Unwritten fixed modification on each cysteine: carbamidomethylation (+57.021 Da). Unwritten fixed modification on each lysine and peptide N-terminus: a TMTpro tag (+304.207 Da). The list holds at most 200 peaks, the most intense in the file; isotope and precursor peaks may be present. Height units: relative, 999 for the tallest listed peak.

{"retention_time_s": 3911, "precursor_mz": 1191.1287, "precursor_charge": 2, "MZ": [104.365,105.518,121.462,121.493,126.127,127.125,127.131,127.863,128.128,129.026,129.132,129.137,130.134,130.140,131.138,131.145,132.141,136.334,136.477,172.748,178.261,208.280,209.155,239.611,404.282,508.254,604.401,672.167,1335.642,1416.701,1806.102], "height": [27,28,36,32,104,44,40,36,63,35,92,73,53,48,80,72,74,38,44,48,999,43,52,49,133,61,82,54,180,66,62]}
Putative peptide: VLSLVDDPANHIENQEQR
How sure: 0.60
Precursor neutral mass: 2380.243 Da
Peaks accounted for: 126.127 reporter; 127.125 reporter; 127.131 reporter; 128.128 reporter; 129.132 reporter; 129.137 reporter; 130.134 reporter; 130.140 reporter; 131.138 reporter; 131.145 reporter; 132.141 reporter; 404.282 b1; 604.401 b3; 1335.642 y11

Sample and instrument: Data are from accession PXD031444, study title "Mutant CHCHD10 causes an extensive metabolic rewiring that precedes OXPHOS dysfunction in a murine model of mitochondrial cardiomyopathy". Sampled organism(s): Mus musculus. Sample details: material: heart. Proteolytic enzyme: trypsin. Spectra were acquired by HCD fragmentation; the instrument was Orbitrap Fusion Lumos.